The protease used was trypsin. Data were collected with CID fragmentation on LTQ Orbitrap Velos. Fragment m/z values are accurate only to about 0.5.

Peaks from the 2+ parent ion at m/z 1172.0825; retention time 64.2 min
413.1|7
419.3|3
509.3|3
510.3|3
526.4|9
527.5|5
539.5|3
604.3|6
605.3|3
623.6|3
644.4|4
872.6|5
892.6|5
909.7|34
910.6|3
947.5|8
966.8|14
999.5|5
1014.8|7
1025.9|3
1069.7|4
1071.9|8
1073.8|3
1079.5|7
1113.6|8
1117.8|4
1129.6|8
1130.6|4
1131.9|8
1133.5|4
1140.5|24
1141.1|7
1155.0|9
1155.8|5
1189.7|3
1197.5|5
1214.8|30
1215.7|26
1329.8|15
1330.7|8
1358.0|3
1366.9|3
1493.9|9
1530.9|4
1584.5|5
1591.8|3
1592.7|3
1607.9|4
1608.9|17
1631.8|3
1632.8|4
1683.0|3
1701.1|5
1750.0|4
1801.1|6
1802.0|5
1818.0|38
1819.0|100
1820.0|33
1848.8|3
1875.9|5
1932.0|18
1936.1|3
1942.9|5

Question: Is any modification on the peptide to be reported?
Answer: None to report.

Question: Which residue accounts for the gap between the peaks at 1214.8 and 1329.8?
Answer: They sit 115.0 apart, and that matches aspartate (D) (residue mass 115.0).

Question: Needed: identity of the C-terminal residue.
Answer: R, that is, arginine.

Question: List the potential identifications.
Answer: NANIIPIDYDPSASEVNQLNR
Confidence in the match: 0.99
Alternative assignments: none in contention

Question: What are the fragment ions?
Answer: b4 at 413.1, b5-NH3 at 509.3, b5 at 526.4, b6 at 623.6, y5 at 644.4, y7 at 872.6, y16²⁺ at 909.7, b9 at 1014.8, y10 at 1117.8, b10 at 1129.6, b10 isotope at 1130.6, y11 at 1214.8, y11 isotope at 1215.7, y12 at 1329.8, y12 isotope at 1330.7, b13-H2O at 1366.9, y14 at 1607.9, b16-NH3 at 1683.0, y16-NH3 at 1801.1, y16-NH3 isotope at 1802.0, y16 at 1818.0